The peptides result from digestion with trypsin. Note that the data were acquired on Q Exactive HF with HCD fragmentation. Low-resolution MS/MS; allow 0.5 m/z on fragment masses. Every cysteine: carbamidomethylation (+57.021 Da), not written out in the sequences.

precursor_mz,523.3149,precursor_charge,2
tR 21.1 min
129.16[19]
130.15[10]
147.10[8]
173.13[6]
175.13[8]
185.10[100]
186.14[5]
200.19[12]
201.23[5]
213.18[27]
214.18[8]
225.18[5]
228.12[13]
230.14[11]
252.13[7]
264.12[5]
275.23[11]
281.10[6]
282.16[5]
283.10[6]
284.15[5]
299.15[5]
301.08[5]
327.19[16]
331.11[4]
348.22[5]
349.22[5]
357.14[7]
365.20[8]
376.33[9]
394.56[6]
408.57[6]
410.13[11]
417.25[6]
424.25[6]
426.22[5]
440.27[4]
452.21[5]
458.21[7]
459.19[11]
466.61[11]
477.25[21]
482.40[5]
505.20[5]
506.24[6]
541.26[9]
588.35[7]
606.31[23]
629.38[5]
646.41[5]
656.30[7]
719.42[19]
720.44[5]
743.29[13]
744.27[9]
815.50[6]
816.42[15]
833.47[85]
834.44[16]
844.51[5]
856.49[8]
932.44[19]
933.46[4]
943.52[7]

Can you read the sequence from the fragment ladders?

The precursor is at m/z 523.3149, its charge is 2+, and its neutral mass is 1044.615 Da.

Series: y; read from: C-terminus; start: water plus a proton (19.018):
y1 147.10: +128.08 = K/Q
y2 275.23: +128.13 = K/Q
y3 376.33: +101.10 = T
y4 477.25: +100.92 = T
y5 606.31: +129.06 = E
y6 719.42: +113.11 = L/I
y7 833.47: +114.05 = N
y8 932.44: +98.97 = V
From the last y ion to the intact peptide (MH+): 113.18 = L/I

b series | from N-terminus | start H+ (1.007):
b2 213.18: +212.17 = maybe D + P, or L/I + V; order not shown
b3 327.19: +114.01 = N
b4 440.27: +113.08 = L/I

The matching sequence is LVNLETTKK, which has a calculated mass of 1044.618 Da. Note that the steps do not separate L from I or K from Q.

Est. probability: 0.99
What each peak is: 129.16: y1-H2O+ | 147.10: y1+ | 185.10: a2+ | 213.18: b2+ | 230.14: y4-H2O++ | 275.23: y2+ | 299.15: a3+ | 327.19: b3+ | 376.33: y3+ | 417.25: y7++ | 440.27: b4+ | 459.19: y4-H2O+ | 477.25: y4+ | 588.35: y5-H2O+ | 606.31: y5+ | 719.42: y6+ | 720.44: y6+ M+1 | 815.50: y7-H2O+ | 816.42: y7-NH3+ | 833.47: y7+ | 834.44: y7+ M+1 | 932.44: y8+ | 933.46: y8+ M+1